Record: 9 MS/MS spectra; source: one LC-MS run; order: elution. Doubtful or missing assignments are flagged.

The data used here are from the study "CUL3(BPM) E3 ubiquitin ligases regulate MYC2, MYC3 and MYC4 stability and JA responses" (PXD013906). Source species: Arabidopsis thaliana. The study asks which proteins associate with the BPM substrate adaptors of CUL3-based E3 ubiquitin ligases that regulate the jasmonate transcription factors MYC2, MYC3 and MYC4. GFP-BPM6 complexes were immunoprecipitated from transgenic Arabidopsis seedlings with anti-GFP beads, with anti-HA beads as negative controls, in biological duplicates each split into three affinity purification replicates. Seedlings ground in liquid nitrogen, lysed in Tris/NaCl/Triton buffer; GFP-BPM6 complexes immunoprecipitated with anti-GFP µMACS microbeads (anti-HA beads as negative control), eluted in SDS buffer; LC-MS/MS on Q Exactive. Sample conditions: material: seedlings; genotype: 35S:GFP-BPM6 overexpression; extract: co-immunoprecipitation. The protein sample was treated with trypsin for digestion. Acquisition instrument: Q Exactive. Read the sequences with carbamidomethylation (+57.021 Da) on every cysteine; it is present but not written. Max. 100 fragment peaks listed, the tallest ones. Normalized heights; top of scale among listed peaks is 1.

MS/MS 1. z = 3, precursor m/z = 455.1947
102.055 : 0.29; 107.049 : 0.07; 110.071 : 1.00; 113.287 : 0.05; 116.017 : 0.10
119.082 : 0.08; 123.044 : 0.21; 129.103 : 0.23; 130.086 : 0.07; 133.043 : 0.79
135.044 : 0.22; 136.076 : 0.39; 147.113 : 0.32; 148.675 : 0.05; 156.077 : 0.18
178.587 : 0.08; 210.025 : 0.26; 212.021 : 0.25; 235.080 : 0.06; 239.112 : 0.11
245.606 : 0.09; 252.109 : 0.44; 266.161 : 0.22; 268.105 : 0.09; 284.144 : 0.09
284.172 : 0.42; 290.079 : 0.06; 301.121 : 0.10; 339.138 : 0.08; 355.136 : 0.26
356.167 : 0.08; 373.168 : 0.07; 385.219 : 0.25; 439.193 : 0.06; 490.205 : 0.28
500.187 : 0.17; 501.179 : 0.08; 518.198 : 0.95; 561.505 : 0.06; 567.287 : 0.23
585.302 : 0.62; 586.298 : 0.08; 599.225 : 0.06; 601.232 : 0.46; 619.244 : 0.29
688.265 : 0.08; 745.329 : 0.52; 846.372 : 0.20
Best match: none found

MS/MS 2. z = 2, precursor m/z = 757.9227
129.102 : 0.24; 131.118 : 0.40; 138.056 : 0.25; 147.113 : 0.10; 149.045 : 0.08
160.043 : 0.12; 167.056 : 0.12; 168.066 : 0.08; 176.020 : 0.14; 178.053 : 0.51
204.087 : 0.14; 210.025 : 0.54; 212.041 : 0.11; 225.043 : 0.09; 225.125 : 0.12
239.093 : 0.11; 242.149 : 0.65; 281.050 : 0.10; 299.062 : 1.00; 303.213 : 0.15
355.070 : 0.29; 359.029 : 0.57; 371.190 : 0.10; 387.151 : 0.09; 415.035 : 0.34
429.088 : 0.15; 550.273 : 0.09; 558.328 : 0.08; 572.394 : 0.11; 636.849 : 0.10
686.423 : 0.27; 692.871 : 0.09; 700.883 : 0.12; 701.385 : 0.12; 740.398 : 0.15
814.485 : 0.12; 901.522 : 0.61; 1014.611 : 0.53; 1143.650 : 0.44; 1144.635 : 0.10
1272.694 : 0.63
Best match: LQEELSQNGIVRK as its M+1 isotope - almost certain
Peak labels: y1-H2O 129.102, y1 147.113, b2-NH3 225.125, b2 242.149, y2 303.213, b3 371.190, internal QEE 387.151, y5 572.394, y11++ 636.849, y6 686.423, y12++ 700.883, y12++ isotope 701.385, y7 814.485, y8 901.522, y9 1014.611, y10 1143.650, y11 1272.694

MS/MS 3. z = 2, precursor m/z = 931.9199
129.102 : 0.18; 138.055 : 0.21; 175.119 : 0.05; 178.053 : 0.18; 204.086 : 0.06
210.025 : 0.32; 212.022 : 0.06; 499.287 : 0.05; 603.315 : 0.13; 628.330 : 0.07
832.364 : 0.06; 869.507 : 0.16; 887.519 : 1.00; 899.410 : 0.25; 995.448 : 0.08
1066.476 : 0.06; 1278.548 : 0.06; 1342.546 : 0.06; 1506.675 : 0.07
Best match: KYEVEM[+15.9949]AYNDGELER as its M+1 isotope - highly likely
Peak labels: y1 175.119, y5 603.315, y7 832.364, y8 995.448, y9 1066.476, y11 1342.546, y13-CH4SO 1506.675

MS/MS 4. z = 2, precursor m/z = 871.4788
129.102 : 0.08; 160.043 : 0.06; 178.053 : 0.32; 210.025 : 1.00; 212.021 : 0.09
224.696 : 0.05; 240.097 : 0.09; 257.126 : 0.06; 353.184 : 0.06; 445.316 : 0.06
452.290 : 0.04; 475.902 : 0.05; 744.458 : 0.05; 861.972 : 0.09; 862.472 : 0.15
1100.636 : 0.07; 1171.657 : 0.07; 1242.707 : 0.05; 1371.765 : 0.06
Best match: QQIEAANLEIADLKGK as its M+1 isotope - highly likely
Peak labels: y1-H2O 129.102, b2-NH3 240.097, b2 257.126, b3-NH3 353.184, y4 445.316, y7 744.458, prec-H2O++ 861.972, prec-NH3++ 862.472, y10 1100.636, y11 1171.657, y12 1242.707, y13 1371.765

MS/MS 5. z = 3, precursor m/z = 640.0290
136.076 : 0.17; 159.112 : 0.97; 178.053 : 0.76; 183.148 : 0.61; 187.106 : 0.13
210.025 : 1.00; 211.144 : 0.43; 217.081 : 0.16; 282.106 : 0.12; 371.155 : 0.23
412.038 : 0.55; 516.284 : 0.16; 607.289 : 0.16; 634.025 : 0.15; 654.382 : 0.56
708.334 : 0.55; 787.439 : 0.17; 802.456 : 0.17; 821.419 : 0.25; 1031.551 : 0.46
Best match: LNKNFGLVPLLTMNNTK as its M+1 isotope - highly likely
Peak labels: y9++ 516.284, y5 607.289, prec-NH3+++ 634.025, y6 708.334, b7 787.439, y7 821.419, y9 1031.551

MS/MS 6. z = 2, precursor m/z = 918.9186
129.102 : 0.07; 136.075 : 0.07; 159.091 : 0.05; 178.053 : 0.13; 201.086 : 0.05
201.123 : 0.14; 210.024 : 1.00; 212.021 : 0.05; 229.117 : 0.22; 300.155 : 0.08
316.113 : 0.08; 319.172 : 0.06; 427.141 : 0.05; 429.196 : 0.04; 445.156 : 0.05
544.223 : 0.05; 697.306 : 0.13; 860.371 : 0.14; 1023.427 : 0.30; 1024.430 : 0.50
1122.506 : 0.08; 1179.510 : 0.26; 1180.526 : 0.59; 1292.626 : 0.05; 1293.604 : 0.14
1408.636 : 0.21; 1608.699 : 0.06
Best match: EVAEDHSSN[+0.9840]VQGRHDR - less likely; or EVAEDHSSNVQ[+0.9840]GRHDR - less likely
These differ only in where the modification sits.
Peak labels for the first candidate: a2 201.123, b2 229.117, b3 300.155, internal AED 316.113, b4 429.196, b5 544.223, b13-NH3++ 697.306, y11 1293.604, y12 1408.636, y14 1608.699

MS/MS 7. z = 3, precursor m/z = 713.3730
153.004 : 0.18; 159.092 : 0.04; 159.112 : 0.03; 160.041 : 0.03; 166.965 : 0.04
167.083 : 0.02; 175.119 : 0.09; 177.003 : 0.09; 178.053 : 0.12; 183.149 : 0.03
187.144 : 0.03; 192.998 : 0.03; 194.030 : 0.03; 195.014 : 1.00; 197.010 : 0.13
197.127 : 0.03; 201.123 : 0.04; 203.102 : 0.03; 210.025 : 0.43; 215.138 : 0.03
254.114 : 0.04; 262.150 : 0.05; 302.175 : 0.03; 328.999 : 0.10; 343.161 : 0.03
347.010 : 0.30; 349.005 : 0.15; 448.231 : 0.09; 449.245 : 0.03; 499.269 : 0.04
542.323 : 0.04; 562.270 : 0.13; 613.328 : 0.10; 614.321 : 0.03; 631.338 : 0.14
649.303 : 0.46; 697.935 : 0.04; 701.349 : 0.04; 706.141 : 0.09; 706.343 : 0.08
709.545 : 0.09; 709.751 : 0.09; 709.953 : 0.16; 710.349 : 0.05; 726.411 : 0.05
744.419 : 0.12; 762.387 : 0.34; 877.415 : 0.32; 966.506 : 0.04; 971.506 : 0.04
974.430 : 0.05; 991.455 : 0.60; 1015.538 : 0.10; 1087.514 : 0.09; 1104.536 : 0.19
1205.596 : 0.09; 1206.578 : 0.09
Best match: TTKNSVISTTLNDLSNWSR as its M+1 isotope - almost certain
Peak labels: imm(W) 159.092, y1 175.119, internal TL-CO 187.144, internal TL-H2O 197.127, internal IS 201.123, b2 203.102, internal TL 215.138, y2 262.150, internal LND 343.161, y3 448.231, y4 562.270, b6-H2O 613.328, b6 631.338, y5 649.303, b7-H2O 726.411, b7 744.419, y6 762.387, y7 877.415, y8-NH3 974.430, y8 991.455, b10-H2O 1015.538, y9-NH3 1087.514, y9 1104.536, y10 1205.596

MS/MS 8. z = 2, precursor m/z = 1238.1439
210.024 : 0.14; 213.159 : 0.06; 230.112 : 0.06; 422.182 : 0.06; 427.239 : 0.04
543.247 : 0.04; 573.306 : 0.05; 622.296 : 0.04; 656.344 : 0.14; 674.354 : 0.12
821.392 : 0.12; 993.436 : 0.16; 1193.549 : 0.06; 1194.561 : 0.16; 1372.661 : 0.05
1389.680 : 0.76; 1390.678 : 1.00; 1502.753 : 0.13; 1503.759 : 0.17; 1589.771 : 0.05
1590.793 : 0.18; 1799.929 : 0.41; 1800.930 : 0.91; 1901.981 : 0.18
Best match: VVM[+15.9949]TQTPLSLPVSLGDQASISCR - highly likely
Peak labels: y3 422.182, y5 622.296, y7 821.392, y9 993.436, y11 1193.549, y13-NH3 1372.661, y13 1389.680, y13 isotope 1390.678, y14 1502.753, y14 isotope 1503.759, y15 1589.771, y17 1799.929

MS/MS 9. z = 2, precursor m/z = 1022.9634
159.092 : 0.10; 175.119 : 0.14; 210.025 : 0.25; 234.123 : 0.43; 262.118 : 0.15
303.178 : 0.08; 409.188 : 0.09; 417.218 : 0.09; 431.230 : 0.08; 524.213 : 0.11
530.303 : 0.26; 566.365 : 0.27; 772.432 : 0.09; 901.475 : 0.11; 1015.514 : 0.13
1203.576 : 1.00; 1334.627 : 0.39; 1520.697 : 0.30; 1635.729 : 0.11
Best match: NFFDWMGMNEEILNQR as its M+1 isotope - almost certain
Peak labels: imm(W) 159.092, y1 175.119, a2 234.123, b2 262.118, y2 303.178, b3 409.188, y3 417.218, b4 524.213, y4 530.303, y6 772.432, y7 901.475, y8 1015.514, y10 1203.576, y11 1334.627, y12 1520.697, y13 1635.729